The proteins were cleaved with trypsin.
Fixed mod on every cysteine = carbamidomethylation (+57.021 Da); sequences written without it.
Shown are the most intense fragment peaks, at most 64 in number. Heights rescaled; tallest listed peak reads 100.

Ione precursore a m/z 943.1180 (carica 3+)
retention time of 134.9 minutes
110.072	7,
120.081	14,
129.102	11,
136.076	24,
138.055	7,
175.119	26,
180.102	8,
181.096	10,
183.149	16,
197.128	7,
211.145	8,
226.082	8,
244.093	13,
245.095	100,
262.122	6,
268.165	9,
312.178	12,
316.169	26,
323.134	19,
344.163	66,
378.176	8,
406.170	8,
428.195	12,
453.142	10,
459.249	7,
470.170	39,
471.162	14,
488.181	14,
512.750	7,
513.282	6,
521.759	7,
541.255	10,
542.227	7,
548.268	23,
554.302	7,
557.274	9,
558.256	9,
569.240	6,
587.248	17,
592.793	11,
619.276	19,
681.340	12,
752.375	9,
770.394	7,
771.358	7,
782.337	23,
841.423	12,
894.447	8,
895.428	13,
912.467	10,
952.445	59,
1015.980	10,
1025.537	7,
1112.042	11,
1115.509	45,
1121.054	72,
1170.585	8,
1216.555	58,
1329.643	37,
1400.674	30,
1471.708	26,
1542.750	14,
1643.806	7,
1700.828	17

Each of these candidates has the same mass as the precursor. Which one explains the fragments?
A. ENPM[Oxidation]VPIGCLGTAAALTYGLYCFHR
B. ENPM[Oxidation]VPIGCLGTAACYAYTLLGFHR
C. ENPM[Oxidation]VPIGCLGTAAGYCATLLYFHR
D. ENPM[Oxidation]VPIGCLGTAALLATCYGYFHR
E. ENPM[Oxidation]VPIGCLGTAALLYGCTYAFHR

Pick A, ENPM[Oxidation]VPIGCLGTAAALTYGLYCFHR. The matched b and y ions number 22 for A, 14 for B, 14 for C, 14 for D and 14 for E.

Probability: 99%
Matched peaks: y1+ = 175.119, y2+ = 312.178, y3+ = 459.249, y4+ = 619.276, y5+ = 782.337, y6+ = 895.428, y7+ = 952.445, y8+ = 1115.509, y8++ = 558.256, y9+ = 1216.555, y10+ = 1329.643, y11+ = 1400.674, y12+ = 1471.708, y13+ = 1542.750, y14+ = 1643.806, y15+ = 1700.828, y18++ = 1015.980, y20++ = 1121.054, y21++ = 1170.585, b2+ = 244.093, b4+ = 488.181, b5+ = 587.248, y20-H2O++ = 1112.042, b2-H2O+ = 226.082, b3-H2O+ = 323.134, b4-H2O+ = 470.170, b5-H2O+ = 569.240, PI-CO internal = 183.149, VP internal = 197.128, PI internal = 211.145, PM[Oxidation] internal = 245.095, PIG internal = 268.165, PM[Oxidation]V internal = 344.163, PIGC internal = 428.195, PM[Oxidation]VPI internal = 554.302, imm(H) = 110.072, imm(F) = 120.081, imm(Y) = 136.076